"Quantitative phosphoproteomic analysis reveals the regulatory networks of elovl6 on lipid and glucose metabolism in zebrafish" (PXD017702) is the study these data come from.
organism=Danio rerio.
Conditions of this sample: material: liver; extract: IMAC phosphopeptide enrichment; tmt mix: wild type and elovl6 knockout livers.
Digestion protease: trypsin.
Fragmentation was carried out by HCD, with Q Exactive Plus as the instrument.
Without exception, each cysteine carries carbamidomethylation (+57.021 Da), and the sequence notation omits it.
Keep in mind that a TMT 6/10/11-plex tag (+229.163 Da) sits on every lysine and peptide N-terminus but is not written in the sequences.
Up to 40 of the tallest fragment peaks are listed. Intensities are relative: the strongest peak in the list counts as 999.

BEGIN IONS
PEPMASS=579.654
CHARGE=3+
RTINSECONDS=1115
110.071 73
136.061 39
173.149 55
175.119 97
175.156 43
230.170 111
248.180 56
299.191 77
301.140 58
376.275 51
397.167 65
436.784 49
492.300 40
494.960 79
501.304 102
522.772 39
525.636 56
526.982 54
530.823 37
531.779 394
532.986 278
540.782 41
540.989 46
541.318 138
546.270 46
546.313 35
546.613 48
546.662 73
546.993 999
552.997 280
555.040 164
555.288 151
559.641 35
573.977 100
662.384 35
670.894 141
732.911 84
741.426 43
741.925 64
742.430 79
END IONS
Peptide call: unassigned
Measured neutral mass: 1735.940 Da